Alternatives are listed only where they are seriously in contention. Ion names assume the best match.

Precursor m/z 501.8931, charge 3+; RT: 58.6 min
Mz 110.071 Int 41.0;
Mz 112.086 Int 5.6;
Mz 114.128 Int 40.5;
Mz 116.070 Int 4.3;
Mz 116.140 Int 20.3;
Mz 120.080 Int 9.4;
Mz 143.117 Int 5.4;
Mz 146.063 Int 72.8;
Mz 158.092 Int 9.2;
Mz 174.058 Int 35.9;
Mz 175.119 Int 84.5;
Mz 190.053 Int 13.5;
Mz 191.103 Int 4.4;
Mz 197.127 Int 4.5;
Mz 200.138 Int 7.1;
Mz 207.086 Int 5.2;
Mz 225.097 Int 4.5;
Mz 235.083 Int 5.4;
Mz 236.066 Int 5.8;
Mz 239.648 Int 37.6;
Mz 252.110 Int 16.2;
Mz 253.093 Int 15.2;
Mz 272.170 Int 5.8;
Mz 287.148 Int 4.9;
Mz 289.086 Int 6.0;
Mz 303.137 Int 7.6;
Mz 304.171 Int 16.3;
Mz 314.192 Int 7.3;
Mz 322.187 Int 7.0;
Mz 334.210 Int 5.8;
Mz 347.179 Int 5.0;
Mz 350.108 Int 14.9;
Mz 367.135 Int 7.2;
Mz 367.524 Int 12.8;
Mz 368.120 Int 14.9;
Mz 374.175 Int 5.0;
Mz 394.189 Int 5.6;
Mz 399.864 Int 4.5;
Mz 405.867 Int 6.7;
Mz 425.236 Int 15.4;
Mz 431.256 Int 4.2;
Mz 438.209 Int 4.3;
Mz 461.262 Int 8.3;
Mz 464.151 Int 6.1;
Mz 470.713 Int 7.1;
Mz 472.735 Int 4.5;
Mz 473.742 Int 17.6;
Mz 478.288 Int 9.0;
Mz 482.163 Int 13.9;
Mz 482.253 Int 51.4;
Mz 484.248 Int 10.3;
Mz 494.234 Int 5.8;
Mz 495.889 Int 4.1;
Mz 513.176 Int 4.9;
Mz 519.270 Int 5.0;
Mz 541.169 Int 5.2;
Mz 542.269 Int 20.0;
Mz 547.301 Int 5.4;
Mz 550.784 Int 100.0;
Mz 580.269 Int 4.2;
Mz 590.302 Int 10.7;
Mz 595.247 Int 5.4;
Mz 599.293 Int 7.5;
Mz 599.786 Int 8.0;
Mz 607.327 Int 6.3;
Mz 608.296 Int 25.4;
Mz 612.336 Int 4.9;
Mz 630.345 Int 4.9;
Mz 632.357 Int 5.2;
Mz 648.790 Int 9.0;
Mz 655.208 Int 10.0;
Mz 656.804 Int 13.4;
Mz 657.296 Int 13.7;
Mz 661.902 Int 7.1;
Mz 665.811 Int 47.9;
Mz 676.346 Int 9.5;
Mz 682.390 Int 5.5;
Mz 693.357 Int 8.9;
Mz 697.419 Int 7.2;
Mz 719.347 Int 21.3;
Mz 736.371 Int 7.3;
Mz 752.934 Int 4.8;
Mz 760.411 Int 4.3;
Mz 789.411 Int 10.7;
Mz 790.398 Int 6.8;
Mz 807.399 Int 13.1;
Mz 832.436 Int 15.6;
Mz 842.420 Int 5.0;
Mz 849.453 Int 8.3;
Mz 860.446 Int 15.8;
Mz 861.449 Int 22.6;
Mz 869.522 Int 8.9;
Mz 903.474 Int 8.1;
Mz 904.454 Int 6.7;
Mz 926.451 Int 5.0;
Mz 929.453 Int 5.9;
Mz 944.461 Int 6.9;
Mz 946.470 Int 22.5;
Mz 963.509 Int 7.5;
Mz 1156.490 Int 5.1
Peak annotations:
y1 +R: 175.12
y3 +FR: 478.29
y3^2: 239.65
y4 +E: 607.33
y4^2: 304.17
y5 +E: 736.37
y6 +L: 849.45
y6^2: 425.24
y7 +N: 963.51
y7^2: 482.25
y8^2 +H: 550.78
y8^3: 367.52
y9^2 +D: 608.30
y9^3: 405.87
y10^2 +D: 665.81
b1 +(ac)-M: 174.06
b2 +D: 289.09
b4 +DH: 541.17
b5 +N: 655.21
y1-17: 158.09
y2-17: 314.19
y3-17: 461.26
y4-17: 590.30
y5-17: 719.35
y6-17: 832.44
y7-17: 946.47
y7-17^2: 473.74
y8-17^2: 542.27
y9-18^2: 599.29
y9-17^2: 599.79
y10-18^2: 656.80
y10-17^2: 657.30
a1: 146.06
a4: 513.18
prec-18^3: 495.89
internal DH-28: 225.10
internal HN: 252.11
internal DH: 253.09
internal DHN: 367.14
internal DDH: 368.12
internal DDHN: 482.16
internal HNLE: 494.23
immonium H: 110.07
immonium R-17: 112.09
immonium F: 120.08
Candidates, best first:
#1 (ac)-MDDHNLEEFRR, probability 0.99
Chemical formula: C62H94N20O22S
Precursor mass error: +0.2 ppm
Backbone bonds with an ion: 9 of 10
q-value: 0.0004
Protein match: F-box/WD repeat-containing protein 8 (Fbxw8, Q8BIA4)
Species: Mus musculus
Neutral mass: 1502.657 Da
Residues the ladder does not order: F9-R10

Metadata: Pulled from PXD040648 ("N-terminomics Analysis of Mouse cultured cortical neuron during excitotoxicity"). The specimen is from Mus musculus. Recorded for this sample: strain: C57BL/6; material: primary cortical neurons (embryonic, 7 days in vitro); medium: neurobasal medium with B27; extract: N-terminal peptide enrichment (TAILS); fraction: fraction 1. Enzymatic digestion was performed using trypsin. The spectra come from LTQ Orbitrap, and fragmentation was by HCD.